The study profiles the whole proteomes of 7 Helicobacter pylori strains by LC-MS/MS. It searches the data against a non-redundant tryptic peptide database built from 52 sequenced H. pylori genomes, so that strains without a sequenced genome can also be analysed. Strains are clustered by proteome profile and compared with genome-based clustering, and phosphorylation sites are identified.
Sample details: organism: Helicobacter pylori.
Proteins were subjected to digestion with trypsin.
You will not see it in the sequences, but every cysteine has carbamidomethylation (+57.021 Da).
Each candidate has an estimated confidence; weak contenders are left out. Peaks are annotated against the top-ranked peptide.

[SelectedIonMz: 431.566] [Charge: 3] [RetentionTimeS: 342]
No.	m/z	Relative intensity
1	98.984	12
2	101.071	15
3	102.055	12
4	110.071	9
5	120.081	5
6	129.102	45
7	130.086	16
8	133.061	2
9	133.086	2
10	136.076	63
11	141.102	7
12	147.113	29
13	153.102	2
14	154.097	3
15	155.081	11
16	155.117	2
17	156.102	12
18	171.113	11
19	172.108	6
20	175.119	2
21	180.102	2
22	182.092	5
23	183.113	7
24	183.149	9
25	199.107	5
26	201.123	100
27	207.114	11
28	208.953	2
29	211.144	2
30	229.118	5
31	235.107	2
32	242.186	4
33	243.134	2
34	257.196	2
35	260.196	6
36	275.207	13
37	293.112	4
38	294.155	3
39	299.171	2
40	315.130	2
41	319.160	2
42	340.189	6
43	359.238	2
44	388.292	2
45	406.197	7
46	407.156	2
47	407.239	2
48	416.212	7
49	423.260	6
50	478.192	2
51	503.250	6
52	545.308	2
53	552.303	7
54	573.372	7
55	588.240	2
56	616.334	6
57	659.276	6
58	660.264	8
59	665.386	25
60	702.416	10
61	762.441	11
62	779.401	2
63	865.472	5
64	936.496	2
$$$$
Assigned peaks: y1 at 147.11; y2 at 275.21; y3 at 388.29; y5 at 573.37; y6 at 702.42; y7 at 865.47; b2 at 229.12; y1-H2O at 129.10; y1-NH3 at 130.09; y2-H2O at 257.20; a2 at 201.12; internal AY-CO at 207.11; internal AY at 235.11; internal IK at 242.19; internal YE at 293.11; internal NAI at 299.17; internal ENA at 315.13; internal YEN at 407.16; internal AYEN at 478.19; imm Q at 101.07; imm E at 102.06; imm Y at 136.08
Candidate sequences:
- DIQAYENAIKK | 50%
- DLQAYENAIKK | 50%
Leucine and isoleucine cannot be told apart here.
Neutral mass: 1291.676 Da